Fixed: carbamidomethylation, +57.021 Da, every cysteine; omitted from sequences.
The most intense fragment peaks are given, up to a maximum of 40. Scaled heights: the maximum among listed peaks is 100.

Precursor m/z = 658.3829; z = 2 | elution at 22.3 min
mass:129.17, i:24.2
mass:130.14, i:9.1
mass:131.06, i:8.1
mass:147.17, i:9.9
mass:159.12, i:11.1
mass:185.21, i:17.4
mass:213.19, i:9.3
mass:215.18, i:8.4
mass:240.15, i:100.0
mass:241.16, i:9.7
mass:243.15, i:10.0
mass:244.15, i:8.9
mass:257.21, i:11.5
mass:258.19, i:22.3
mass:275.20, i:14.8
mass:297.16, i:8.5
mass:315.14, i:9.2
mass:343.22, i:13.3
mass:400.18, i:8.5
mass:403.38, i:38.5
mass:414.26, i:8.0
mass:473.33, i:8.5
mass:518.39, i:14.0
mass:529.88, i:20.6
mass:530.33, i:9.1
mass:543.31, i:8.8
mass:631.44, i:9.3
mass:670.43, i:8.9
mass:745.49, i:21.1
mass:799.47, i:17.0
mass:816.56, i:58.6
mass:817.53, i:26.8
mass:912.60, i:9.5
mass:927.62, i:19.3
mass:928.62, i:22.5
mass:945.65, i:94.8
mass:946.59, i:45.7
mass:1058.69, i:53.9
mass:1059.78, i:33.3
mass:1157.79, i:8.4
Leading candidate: GTVIEANLDKKK
Conf.: very strong
Modifications: none; Formula: C57H102N16O19; Calculated mass: 1314.7507 Da; Error: +0.4 ppm; Matched intensity: 82%; Backbone bonds with an ion: 10 of 11; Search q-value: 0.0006; Organism: Chlamydomonas reinhardtii; Measured neutral mass: 1314.751 Da; Order not shown by the fragments: G1-T2
Peak labels: y(1) = 147.17, y(2) = 275.20, y(3) = 403.38, y(4) = 518.39, y(5) = 631.44, y(6) = 745.49, y(7) = 816.56, y(8) = 945.65, y(8)^2 = 473.33, y(9) = 1058.69, y(9)^2 = 529.88, y(10) = 1157.79, b(2) = 159.12, b(3) = 258.19, y(1)-H2O = 129.17, y(2)-H2O = 257.21, y(7)-NH3 = 799.47, y(8)-H2O = 927.62, y(8)-NH3 = 928.62, b(3)-H2O = 240.15, a(4) = 343.22, y(7) isotope = 817.53, y(8) isotope = 946.59, y(9) isotope = 1059.78

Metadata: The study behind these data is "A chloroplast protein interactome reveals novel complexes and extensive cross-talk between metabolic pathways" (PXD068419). The sample is from Chlamydomonas reinhardtii. Cryo-ground cells, digitonin solubilization, anti-FLAG magnetic bead pull-down with 3xFLAG peptide elution, short SDS-PAGE, in-gel trypsin digestion; nanoLC C18 30-min gradient, Orbitrap Fusion Lumos DDA positive mode, HCD ion-trap MS2. Experimental condition: material: cells; genotype: expressing Venus-3xFLAG-tagged chloroplast protein; treatment: anti-FLAG affinity purification; medium: TP medium, air bubbling, 150 umol photons m-2 s-1 light; extract: FLAG pull-down eluate, in-gel tryptic digest. The peptides come from proteins digested with trypsin. Measured on Orbitrap Fusion Lumos. Low-resolution MS/MS; allow 0.5 m/z on fragment masses.